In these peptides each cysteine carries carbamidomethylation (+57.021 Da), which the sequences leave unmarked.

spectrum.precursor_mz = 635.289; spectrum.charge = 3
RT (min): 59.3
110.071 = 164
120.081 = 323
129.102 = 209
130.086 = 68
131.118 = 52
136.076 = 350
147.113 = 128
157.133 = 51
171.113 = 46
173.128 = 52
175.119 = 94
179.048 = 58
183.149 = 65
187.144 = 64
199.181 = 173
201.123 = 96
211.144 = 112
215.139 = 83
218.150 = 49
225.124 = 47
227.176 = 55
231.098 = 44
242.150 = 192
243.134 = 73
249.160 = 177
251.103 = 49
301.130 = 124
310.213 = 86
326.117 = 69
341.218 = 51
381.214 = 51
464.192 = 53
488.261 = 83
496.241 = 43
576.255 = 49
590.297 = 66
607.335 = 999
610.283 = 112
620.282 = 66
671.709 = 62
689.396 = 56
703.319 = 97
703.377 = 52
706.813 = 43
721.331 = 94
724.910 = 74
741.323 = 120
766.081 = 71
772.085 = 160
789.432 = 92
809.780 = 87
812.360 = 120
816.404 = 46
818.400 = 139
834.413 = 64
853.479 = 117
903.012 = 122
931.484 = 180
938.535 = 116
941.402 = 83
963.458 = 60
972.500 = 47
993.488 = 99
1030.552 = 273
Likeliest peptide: YHYGVTLEEAMNDYAK (confident, 99%)
Modified residues: none; Theoretical neutral mass: 1902.8458 Da; Intensity explained: 31%; Bond coverage: 13 of 15; Measured neutral mass: 1902.845 Da; Specificity: one end was not made by the enzyme
Assigned peaks: [(136.076, "immonium Y"), (129.102, "y(1)-H2O"), (110.071, "immonium H"), (147.113, "y(1)"), (301.130, "b(2)"), (812.360, "y(7)"), (741.323, "y(6)"), (610.283, "y(5)"), (703.319, "b(6)-H2O"), (201.123, "y(2)-NH3"), (721.331, "b(6)"), (941.402, "y(8)"), (130.086, "y(1)-NH3"), (620.282, "b(5)"), (834.413, "b(7)"), (963.458, "b(8)"), (464.192, "b(3)"), (381.214, "y(3)"), (218.150, "y(2)"), (816.404, "b(7)-H2O"), (496.241, "y(4)")]

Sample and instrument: Protease used: trypsin. Fragmentation: HCD; instrument: Orbitrap Exploris 480.